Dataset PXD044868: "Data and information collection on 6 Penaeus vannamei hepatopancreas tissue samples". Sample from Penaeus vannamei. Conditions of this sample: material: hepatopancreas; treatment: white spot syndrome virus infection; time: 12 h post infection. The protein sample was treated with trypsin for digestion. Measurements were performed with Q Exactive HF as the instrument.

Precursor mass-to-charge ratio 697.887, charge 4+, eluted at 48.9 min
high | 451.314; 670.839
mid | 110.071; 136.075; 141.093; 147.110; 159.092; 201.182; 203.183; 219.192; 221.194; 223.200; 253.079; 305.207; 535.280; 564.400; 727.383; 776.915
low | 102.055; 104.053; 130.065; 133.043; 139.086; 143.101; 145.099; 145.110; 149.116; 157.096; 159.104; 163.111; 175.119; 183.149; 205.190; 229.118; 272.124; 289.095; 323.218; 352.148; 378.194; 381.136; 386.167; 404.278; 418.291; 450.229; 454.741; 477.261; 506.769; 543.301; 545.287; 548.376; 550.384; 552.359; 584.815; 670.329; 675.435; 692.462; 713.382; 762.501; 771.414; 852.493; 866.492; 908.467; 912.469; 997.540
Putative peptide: [iTRAQ8plex]-GGEVHDIGVGDIVVGDIC[Carbamidomethyl]QIK[iTRAQ8plex], probability 99%
Mods: an iTRAQ 8-plex tag on the N-terminus, carbamidomethylation on C18 and an iTRAQ 8-plex tag on K21 | Monoisotopic mass: 2787.5050 Da | Matched intensity: 46% | Backbone bonds with an ion: 12 of 20 | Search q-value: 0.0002 | Taxon: Penaeus vannamei | Stretches of unproven order: G1-D6, G10-D11, V14-D16
Fragment ions: 451.314 y1, 670.839 b11^2, 727.383 b12^2, 564.400 y2, 776.915 b13^2, 535.280 b8^2, 110.071 H immonium, 450.229 b6^2, 852.493 y4, 912.469 b16^2, 584.815 b9^2, 133.043 C(cam) immonium, 157.096 internal GV, 506.769 b7^2, 272.124 internal VGD, 289.095 internal C[Carbamidomethyl]Q, 675.435 y3-NH3, 229.118 internal EV, 102.055 E immonium, 692.462 y3